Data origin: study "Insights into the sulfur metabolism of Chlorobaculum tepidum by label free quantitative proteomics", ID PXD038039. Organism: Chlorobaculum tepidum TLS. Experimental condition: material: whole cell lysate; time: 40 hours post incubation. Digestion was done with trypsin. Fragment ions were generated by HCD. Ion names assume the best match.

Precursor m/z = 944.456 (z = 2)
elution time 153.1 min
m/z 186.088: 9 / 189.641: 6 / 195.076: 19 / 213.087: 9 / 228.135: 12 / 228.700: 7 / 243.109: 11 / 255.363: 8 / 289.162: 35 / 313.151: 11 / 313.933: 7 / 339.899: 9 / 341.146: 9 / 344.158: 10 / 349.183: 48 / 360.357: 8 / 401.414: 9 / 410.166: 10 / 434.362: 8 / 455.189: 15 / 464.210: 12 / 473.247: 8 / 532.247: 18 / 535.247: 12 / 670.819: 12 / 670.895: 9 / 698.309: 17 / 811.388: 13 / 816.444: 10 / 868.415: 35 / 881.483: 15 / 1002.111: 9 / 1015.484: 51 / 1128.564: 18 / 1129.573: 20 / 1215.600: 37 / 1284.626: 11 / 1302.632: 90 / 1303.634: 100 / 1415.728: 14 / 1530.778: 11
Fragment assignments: 349.183 y3+; 464.210 y4+; 535.247 y5+; 698.309 y6+; 811.388 y7+; 868.415 y8+; 1015.484 y9+; 1128.564 y10+; 1215.600 y11+; 1302.632 y12+; 1415.728 y13+; 1284.626 y12-H2O+; 213.087 b2-H2O+; 341.146 b4-H2O+; 455.189 b5-H2O+; 186.088 internal-AN; 228.135 internal-NI; 243.109 internal-GAN; 344.158 internal-TGAN; 1129.573 y10+ iso1; 1303.634 y12+ iso1
Peptide: ETGANISSIFGLYADSSR [99%]
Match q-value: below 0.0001